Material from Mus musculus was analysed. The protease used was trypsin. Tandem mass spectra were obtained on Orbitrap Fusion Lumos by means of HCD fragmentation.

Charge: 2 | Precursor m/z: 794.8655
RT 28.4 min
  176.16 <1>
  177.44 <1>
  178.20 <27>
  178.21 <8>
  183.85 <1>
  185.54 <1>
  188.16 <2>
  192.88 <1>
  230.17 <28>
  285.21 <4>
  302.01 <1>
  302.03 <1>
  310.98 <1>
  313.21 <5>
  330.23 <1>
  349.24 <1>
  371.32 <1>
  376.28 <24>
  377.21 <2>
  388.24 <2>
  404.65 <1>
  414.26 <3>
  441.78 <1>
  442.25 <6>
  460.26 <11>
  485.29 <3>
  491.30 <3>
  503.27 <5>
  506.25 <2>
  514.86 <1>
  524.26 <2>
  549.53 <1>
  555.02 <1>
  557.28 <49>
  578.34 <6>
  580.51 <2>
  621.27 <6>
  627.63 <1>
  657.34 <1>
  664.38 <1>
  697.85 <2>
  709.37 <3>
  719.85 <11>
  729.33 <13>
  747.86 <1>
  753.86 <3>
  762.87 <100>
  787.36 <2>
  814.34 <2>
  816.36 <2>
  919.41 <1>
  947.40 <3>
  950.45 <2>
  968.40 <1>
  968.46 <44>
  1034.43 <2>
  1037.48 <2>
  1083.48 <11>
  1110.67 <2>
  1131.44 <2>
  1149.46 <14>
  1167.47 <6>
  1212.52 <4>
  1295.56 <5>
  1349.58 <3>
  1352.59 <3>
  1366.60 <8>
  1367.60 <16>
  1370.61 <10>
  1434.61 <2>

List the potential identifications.
[TMT6plex]-M[Oxidation]EN[Deamidated]GDSMSDK[TMT6plex]
Estimated confidence: 99%

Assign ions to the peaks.
230.17 [cleaved tag], 376.28 [y1], 377.21 [b1], 442.25 [b2-CH4SO], 491.30 [y2], 506.25 [b2], 557.28 [b3-CH4SO], 578.34 [y3], 621.27 [b3], 709.37 [y4], 729.33 [b5-CH4SO], 762.87 [precursor-CH4SO++], 816.36 [b6-CH4SO], 947.40 [b7-CH4SO], 950.45 [y7-H2O], 968.46 [y7], 1034.43 [b8-CH4SO], 1083.48 [y8], 1149.46 [b9-CH4SO], 1212.52 [y9]